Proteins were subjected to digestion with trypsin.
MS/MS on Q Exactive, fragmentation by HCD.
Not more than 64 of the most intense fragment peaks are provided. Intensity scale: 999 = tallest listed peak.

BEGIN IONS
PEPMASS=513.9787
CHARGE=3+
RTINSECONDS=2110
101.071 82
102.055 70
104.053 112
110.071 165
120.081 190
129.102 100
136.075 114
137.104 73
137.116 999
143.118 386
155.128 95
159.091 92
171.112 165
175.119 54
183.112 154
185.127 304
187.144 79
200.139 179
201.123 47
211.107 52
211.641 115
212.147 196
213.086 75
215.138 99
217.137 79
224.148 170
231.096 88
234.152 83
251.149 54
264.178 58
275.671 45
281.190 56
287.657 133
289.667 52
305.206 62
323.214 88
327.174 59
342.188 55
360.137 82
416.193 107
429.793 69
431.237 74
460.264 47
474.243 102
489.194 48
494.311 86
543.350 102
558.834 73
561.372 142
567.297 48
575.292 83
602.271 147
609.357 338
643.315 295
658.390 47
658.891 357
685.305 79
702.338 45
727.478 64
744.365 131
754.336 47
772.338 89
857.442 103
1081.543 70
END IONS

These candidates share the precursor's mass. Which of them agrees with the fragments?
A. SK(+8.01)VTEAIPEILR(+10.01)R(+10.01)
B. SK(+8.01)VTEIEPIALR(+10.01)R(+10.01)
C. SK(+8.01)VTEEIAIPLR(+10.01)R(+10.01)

Candidate C, SK(+8.01)VTEEIAIPLR(+10.01)R(+10.01). b and y ions with a match: 7 for A, 7 for B and 10 for C.

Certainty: 0.99
Peak identities: imm. E (102.055); y1 (185.127); b2 (224.148); y4(2+) (281.190); b3-H2O (305.206); b3 (323.214); internal-TEE (360.137); y7(2+) (429.793); y8(2+) (494.311); y9(2+) (558.834); y4 (561.372); y10(2+) (609.357); y11(2+) (658.891)